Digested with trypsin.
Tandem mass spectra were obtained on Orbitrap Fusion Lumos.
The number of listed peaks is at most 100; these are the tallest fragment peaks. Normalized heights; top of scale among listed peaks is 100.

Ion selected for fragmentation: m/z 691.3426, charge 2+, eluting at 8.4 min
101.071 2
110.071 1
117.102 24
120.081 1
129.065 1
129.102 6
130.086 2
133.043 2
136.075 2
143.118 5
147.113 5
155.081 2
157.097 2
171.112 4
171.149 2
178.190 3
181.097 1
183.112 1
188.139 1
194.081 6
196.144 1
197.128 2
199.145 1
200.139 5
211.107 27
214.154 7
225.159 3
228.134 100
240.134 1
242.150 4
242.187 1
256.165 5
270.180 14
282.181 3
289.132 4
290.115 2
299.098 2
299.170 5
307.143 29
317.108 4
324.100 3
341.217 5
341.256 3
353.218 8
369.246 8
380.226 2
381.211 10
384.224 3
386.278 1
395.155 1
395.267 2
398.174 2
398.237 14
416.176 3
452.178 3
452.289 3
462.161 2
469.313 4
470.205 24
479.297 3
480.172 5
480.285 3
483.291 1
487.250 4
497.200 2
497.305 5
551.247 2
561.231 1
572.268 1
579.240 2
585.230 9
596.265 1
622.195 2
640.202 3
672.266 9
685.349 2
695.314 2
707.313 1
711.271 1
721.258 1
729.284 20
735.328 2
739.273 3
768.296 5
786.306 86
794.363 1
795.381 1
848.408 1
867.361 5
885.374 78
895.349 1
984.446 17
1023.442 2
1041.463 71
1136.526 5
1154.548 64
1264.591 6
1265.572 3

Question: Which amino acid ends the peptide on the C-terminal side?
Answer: K, that is, lysine.

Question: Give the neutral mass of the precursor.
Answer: Take the m/z, subtract 1.00728, multiply what remains by 2, and you get 1380.671 Da.

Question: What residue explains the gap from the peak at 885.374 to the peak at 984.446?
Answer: That is a gap of 99.072, so it matches valine (V) (residue mass 99.068).

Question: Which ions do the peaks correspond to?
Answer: {"147.113": "y1 +K", "307.143": "y2 +C(+57.02)", "470.205": "y3 +Y", "585.230": "y4 +D", "672.266": "y5 +S", "729.284": "y6 +G", "786.306": "y7 +G", "885.374": "y8 +V", "984.446": "y9 +V", "1041.463": "y10 +G", "1154.548": "y11 +I", "228.134": "b2 +VQ", "341.217": "b3 +I", "398.237": "b4 +G", "497.305": "b5 +V", "129.102": "y1-H2O", "130.086": "y1-NH3", "289.132": "y2-H2O", "290.115": "y2-NH3", "711.271": "y6-H2O", "768.296": "y7-H2O", "867.361": "y8-H2O", "1264.591": "y12-H2O", "1265.572": "y12-NH3", "211.107": "b2-NH3", "380.226": "b4-H2O", "381.211": "b4-NH3", "479.297": "b5-H2O", "480.285": "b5-NH3", "200.139": "a2", "469.313": "a5", "143.118": "IG-CO internal", "157.097": "GV internal", "171.112": "IG internal", "171.149": "VV-CO internal", "199.145": "VV internal", "214.154": "QI-CO internal", "242.150": "QI internal", "256.165": "GVV internal", "270.180": "IGV internal", "299.170": "QIG internal", "317.108": "GGSD internal", "324.100": "YC(+57.02) internal", "369.246": "IGVV internal", "101.071": "Imm-Q", "133.043": "Imm-C(cam)", "136.075": "Imm-Y"}

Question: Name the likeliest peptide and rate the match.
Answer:
#1 VQIGVVGGSDYC(+57.02)K (0.99)

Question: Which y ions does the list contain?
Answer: y1, y2, y3, y4, y5, y6, y7, y8, y9, y10 and y11.

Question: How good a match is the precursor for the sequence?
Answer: Calculated m/z 691.3427 implies an error of -0.1 ppm.

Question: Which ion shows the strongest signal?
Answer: That's b2 at m/z 228.134, in other words the first 2 residues (VQ), charge 1+.

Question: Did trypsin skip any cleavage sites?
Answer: No, none.